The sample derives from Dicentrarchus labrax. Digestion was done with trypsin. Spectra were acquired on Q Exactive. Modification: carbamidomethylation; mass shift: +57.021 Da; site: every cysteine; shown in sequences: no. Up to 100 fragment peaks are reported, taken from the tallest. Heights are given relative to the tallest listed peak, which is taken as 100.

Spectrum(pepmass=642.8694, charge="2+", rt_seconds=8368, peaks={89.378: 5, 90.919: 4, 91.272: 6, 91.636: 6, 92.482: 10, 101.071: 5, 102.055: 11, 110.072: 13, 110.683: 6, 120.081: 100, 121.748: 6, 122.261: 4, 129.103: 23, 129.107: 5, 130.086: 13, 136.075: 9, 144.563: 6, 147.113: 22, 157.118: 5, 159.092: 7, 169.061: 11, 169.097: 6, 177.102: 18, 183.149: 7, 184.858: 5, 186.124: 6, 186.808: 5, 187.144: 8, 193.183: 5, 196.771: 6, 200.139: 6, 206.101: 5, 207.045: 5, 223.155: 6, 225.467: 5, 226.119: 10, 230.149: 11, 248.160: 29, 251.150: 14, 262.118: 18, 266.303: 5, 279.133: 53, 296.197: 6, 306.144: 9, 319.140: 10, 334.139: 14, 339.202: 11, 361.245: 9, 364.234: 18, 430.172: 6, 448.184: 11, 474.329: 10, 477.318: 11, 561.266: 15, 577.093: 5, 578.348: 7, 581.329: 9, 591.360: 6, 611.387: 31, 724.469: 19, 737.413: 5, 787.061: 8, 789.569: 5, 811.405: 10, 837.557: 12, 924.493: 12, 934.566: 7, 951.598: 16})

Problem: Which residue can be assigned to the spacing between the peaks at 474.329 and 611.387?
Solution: The step is 137.058; histidine (H) has residue mass 137.059 and matches it.

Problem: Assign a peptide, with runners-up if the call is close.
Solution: [+42.0106]-SGFNLLHLITK
Estimated confidence: 0.99
Runners-up: none

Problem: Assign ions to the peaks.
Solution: 102.06 [a1]; 110.07 [imm. H]; 120.08 [imm. F]; 129.10 [y1-H2O]; 130.09 [y1-NH3]; 147.11 [y1]; 169.06 [b2-H2O]; 223.16 [internal LH-CO]; 230.15 [y2-H2O]; 248.16 [y2]; 251.15 [internal LH]; 262.12 [internal FN]; 306.14 [a3]; 319.14 [internal GFN]; 334.14 [b3]; 361.25 [y3]; 364.23 [internal LLH]; 430.17 [b4-H2O]; 448.18 [b4]; 474.33 [y4]; 477.32 [internal LLHL]; 561.27 [b5]; 578.35 [y10²⁺]; 611.39 [y5]; 724.47 [y6]; 811.41 [b7]; 837.56 [y7]; 924.49 [b8]; 934.57 [y8-NH3]; 951.60 [y8]

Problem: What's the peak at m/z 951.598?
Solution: The ion observed at m/z 951.598 is y8. It represents the last 8 residues (NLLHLITK), charge 1+.

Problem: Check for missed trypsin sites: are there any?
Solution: None were missed.

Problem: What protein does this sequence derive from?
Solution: Peptide-methionine (R)-S-oxide reductase (msrb3, A0A8P4G9N3), residues 61 to 71.